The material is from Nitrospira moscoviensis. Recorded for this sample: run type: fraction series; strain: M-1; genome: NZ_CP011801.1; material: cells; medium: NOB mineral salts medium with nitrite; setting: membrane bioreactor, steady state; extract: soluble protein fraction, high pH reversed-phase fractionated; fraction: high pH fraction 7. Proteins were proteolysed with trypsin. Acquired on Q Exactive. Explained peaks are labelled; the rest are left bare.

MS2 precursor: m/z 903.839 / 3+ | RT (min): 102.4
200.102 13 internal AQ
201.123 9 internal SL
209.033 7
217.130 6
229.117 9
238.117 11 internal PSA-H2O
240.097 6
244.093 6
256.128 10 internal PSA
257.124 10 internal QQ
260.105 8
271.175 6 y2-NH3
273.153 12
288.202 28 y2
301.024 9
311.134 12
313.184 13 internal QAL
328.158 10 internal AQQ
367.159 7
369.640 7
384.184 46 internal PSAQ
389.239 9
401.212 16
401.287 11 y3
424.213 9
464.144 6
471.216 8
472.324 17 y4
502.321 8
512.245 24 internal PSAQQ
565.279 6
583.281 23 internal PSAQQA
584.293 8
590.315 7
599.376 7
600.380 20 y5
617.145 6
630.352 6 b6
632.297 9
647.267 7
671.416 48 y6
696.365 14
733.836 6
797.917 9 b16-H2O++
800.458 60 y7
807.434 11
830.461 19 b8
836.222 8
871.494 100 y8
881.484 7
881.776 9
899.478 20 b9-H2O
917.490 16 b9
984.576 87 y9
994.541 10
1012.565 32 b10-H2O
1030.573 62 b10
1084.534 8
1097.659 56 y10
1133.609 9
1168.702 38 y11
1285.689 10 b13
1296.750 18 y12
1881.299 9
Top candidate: KLEASTSLSIPSAQQALLAEAQAILR [0.99]
Calculated mass: 2708.5072 Da | Share of listed intensity explained: 74% | Bond coverage: 16 of 25 | Source protein: Methylthioribose-1-phosphate isomerase (mtnA, A0A0K2GCA0) | Protein's organism: Nitrospira moscoviensis | Observed mass: 2708.495 Da